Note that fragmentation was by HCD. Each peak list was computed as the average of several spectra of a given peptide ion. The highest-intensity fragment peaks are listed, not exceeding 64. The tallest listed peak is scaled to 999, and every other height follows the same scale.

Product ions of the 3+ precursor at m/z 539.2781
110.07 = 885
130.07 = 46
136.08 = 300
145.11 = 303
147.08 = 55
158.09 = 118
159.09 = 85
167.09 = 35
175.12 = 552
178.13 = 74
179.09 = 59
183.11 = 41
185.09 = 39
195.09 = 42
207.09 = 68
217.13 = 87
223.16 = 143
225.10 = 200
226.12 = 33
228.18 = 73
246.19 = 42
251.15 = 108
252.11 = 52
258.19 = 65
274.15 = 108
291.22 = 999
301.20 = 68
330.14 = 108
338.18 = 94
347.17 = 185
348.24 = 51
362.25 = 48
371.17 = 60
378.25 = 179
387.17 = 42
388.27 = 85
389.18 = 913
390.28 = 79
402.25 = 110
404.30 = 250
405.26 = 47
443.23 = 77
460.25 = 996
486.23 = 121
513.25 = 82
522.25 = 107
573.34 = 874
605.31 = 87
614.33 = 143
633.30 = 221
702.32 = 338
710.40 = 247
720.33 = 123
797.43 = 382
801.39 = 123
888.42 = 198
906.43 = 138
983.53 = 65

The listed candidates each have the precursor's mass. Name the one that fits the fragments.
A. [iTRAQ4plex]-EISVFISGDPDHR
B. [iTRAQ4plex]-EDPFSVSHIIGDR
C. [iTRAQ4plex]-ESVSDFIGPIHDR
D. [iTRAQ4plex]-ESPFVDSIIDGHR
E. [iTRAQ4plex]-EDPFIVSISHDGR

Best fit: B

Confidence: 0.99
Fragment annotation: y4 = 460.25 | b2 = 389.18 | immonium H = 110.07 | y5 = 573.34 | y1 = 175.12 | y7 = 797.43 | b5-H2O = 702.32 | tag ion = 145.11 | y6 = 710.40 | b4 = 633.30 | SH internal = 225.10 | b7-H2O = 888.42 | y3 = 347.17 | y11++ = 614.33 | HI-CO internal = 223.16 | b7 = 906.43 | b5 = 720.33 | b6-H2O = 801.39 | b3 = 486.23 | y1-NH3 = 158.09 | y3-NH3 = 330.14 | HI internal = 251.15 | b1 = 274.15 | b8++ = 522.25 | SHI internal = 338.18 | a4 = 605.31 | b8-H2O++ = 513.25 | y4-NH3 = 443.23 | SH-H2O internal = 207.09 | y9 = 983.53 | b2-H2O = 371.17